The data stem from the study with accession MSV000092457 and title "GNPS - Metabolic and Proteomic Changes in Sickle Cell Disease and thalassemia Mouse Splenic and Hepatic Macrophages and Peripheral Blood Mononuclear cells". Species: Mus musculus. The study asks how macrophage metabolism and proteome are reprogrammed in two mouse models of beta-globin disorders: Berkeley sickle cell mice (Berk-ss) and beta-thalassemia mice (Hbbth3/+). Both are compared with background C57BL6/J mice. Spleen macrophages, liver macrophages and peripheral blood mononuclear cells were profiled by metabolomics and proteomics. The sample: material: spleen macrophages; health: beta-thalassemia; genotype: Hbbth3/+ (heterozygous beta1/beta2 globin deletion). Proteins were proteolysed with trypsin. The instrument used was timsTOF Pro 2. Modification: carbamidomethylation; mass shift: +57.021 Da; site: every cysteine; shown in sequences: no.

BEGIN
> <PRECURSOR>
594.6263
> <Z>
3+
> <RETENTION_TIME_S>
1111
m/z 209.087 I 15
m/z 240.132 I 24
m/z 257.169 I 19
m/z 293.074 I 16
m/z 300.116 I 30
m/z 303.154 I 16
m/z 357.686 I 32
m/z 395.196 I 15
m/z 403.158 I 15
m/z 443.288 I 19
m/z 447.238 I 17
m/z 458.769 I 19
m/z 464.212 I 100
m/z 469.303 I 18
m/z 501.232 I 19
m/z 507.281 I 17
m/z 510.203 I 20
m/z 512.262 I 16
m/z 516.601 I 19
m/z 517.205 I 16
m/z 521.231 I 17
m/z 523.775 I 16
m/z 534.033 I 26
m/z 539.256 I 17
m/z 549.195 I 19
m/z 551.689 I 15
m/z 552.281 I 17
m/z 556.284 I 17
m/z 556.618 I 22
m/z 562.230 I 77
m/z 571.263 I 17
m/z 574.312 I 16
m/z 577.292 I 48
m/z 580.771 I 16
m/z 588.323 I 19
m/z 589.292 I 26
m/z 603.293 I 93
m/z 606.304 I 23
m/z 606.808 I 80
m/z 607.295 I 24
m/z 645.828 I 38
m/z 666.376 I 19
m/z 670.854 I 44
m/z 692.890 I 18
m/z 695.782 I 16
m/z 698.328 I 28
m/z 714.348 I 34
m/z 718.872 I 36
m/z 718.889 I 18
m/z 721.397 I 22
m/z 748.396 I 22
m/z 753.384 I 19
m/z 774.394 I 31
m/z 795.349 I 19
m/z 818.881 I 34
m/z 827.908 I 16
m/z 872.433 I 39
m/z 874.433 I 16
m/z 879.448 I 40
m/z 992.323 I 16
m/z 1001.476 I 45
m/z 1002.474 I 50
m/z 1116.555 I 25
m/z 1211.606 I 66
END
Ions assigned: {"464.212": "y4", "603.293": "b11++", "1211.606": "y11", "1002.474": "y9 isotope", "577.292": "y5", "1001.476": "y9", "872.433": "y8", "714.348": "y6", "357.686": "y6++", "774.394": "y14-H2O++", "606.304": "y11++", "556.618": "y15+++ isotope", "501.232": "y9++", "718.889": "y13++", "556.284": "y15+++", "571.263": "b5"}
Peptide candidates: {"DTEPKPLEGTHLMGEK": 0.90}
PTMs: none | Monoisotopic mass: 1780.8665 Da | Error: -5.3 ppm | Share of listed intensity explained: 37% | Cleavages seen: 8 of 15 | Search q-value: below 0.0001 | Protein: Ferroportin (Slc40a1, Q9JHI9) | Stretches of unproven order: T2-E3, P4-K5, P6-L7, G9-T10, M13-K16